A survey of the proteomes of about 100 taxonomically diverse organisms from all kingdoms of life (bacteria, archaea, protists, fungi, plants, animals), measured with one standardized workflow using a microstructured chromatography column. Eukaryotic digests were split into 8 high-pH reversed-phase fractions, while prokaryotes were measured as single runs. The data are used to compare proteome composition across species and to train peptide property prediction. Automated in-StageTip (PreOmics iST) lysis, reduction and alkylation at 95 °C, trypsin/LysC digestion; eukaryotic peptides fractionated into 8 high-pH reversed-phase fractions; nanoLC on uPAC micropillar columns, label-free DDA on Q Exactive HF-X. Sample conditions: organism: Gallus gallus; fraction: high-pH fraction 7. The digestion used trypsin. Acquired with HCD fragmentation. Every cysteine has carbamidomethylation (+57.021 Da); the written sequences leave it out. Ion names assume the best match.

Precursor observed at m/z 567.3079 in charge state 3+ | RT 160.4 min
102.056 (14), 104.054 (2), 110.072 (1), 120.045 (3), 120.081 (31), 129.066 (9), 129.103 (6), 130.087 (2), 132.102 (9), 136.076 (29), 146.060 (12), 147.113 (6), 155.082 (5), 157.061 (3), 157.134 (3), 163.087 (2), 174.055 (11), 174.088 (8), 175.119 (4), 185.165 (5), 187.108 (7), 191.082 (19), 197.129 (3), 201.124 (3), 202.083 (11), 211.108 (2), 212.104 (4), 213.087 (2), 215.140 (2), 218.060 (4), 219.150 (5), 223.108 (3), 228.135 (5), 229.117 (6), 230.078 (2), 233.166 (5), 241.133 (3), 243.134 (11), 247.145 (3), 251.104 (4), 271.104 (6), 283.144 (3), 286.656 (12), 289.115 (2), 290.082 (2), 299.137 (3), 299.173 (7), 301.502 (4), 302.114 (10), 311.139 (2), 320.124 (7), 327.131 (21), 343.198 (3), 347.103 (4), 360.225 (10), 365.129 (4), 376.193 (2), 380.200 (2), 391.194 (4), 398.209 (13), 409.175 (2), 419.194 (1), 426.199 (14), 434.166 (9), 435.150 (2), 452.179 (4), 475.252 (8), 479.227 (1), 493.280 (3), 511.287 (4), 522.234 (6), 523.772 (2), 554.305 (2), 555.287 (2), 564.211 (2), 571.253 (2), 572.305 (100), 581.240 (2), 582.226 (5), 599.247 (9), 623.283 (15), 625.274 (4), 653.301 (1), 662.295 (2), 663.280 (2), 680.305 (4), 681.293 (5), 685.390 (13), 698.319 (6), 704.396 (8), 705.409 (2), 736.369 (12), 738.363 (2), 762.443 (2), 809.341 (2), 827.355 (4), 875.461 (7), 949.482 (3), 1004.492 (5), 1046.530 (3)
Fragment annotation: y1 +R = 175.119 | y3 +SE = 391.194 | y4 +M = 522.234 | y5 +T = 623.283 | y6 +L = 736.369 | y9 +GGV = 949.482 | y10 +P = 1046.530 | y10²⁺ = 523.772 | b2 +LN = 228.135 | b3 +A = 299.173 | b2-NH3 = 211.108 | imm E = 102.056 | imm M = 104.054
Rank 1: LNALLEPGGVLTMSER (90%)
Formula: C73H126N20O24S | Precursor mass error: +2.6 ppm | Bond coverage: 9 of 15 | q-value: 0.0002 | Precursor neutral mass: 1698.902 Da | Residues whose order the peaks leave open: L1-N2, L4-E6, G8-V10, S14-E15